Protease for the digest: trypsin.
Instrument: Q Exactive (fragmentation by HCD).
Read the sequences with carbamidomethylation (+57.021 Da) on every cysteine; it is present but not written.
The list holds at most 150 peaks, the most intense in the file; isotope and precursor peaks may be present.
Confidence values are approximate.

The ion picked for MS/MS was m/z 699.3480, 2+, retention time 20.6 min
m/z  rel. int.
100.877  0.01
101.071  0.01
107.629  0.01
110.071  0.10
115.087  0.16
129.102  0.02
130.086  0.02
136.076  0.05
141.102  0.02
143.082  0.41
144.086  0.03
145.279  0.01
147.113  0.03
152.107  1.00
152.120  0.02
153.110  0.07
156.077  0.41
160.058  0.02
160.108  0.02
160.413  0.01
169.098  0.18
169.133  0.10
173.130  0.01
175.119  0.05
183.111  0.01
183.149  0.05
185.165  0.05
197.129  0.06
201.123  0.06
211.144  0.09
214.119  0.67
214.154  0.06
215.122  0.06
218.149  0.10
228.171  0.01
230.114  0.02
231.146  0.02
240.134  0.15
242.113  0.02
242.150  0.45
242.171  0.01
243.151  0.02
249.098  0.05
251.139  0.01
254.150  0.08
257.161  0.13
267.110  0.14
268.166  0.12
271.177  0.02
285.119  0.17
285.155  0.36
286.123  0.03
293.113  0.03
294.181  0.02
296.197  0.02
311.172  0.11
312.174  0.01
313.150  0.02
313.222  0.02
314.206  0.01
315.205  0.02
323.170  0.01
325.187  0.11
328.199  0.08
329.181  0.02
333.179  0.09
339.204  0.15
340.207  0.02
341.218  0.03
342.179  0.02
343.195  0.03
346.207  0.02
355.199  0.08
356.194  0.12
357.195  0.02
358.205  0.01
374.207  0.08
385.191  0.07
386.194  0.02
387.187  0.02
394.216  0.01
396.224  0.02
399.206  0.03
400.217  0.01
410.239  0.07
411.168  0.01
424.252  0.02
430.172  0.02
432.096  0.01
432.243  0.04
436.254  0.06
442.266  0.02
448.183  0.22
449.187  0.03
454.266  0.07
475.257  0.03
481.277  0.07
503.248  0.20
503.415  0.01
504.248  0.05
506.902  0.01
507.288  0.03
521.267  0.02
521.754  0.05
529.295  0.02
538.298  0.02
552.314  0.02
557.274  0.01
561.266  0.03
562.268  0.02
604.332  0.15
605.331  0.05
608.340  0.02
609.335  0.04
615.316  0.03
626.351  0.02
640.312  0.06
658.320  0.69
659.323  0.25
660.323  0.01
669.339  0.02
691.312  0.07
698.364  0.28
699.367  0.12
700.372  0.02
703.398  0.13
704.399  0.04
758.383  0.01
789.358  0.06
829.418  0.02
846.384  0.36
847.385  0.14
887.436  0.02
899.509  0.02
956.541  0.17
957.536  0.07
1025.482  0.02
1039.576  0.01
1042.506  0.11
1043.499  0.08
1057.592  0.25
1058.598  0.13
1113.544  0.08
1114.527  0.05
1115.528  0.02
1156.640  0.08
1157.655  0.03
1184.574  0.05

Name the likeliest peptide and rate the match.
1. AAAAAK(+68.03)GMPLYEH [90%]

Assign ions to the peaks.
110.071 = imm. H; 115.087 = a2; 136.076 = imm. Y; 143.082 = b2; 144.086 = b2 iso1; 156.077 = y1; 183.149 = int. PL-CO; 211.144 = int. PL; 214.119 = b3; 215.122 = b3 iso1; 254.150 = int. K(+68.03)G; 257.161 = a4; 267.110 = y2-H2O; 268.166 = int. AK(+68.03); 285.119 = y2; 285.155 = b4; 286.123 = int. GMP; 293.113 = int. YE; 325.187 = int. AK(+68.03)G; 328.199 = a5; 339.204 = int. AAK(+68.03); 340.207 = int. AAK(+68.03) iso1; 356.194 = b5; 357.195 = b5 iso1; 374.207 = int. PLY; 385.191 = int. K(+68.03)GM; 386.194 = int. K(+68.03)GM iso1; 396.224 = int. AAK(+68.03)G; 399.206 = int. GMPL; 410.239 = int. AAAK(+68.03); 430.172 = y3-H2O; 448.183 = y3; 449.187 = y3 iso1; 503.248 = int. PLYE; 504.248 = int. PLYE iso1; 521.754 = y8++; 552.314 = b6; 557.274 = y9++; 561.266 = y4; 609.335 = b7; 640.312 = y5-H2O; 658.320 = y5; 659.323 = y5 iso1; 660.323 = y5 iso2; 789.358 = y6; 846.384 = y7; 847.385 = y7 iso1; 1025.482 = y8-NH3; 1042.506 = y8; 1113.544 = y9; 1184.574 = y10

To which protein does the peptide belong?
Enolase (eno, P0A6Q1), residues 121 to 133.